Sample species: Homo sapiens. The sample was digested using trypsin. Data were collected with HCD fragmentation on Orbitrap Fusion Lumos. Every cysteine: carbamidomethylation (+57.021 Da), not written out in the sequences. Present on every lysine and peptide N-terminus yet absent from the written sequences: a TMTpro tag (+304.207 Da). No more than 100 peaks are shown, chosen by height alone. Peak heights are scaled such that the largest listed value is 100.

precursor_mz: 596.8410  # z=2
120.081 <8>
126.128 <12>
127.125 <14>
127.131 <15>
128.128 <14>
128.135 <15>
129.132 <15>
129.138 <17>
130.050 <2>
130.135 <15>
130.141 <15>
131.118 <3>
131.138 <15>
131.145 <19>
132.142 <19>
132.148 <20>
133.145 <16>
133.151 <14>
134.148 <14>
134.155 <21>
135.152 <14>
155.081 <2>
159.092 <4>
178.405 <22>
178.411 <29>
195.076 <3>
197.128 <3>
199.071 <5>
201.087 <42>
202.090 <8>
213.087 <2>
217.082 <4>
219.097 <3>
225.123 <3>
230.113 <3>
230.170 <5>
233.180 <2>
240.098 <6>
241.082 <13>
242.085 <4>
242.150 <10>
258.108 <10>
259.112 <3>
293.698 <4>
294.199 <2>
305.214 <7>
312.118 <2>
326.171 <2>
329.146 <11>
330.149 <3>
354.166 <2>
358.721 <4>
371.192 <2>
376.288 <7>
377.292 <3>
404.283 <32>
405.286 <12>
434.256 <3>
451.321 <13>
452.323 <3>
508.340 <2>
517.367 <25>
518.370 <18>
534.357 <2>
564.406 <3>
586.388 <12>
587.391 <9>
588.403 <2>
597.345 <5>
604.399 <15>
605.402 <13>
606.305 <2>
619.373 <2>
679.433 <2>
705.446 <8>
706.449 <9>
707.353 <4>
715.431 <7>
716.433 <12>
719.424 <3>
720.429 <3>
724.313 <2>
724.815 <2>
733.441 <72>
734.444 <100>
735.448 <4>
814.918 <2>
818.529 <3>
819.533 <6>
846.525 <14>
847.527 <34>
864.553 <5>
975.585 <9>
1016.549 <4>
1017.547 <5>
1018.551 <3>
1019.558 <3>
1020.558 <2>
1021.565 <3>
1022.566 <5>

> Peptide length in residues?
Its length is 8 residues.

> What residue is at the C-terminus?
That is alanine (A).

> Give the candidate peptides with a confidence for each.
VISELQEA
Conf.: 98%
Not ruled out: none

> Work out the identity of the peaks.
ion	m/z
tag reporter	126.13
tag reporter	127.13
tag reporter	127.13
tag reporter	128.13
tag reporter	128.14
tag reporter	129.13
tag reporter	129.14
tag reporter	130.14
tag reporter	130.14
tag reporter	131.14
tag reporter	131.15
tag reporter	132.14
tag reporter	132.15
tag reporter	133.15
tag reporter	133.15
tag reporter	134.15
tag reporter	134.16
tag reporter	135.15
y2-H2O	201.09
y2-H2O iso1	202.09
y2	219.10
cleaved tag	305.21
y3-H2O	329.15
y3-H2O iso1	330.15
ELQ internal	371.19
a1	376.29
a1 iso1	377.29
b1	404.28
b1 iso1	405.29
b2	517.37
b2 iso1	518.37
b3-H2O	586.39
b3-H2O iso1	587.39
b3	604.40
a4	705.45
b4-H2O	715.43
b4	733.44
a5	818.53
b5	846.53

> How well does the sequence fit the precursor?
Referenced to the computed m/z of 596.8409, the error is +0.2 ppm.

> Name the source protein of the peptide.
Symplekin (SYMPK, Q92797), residues 149 to 156.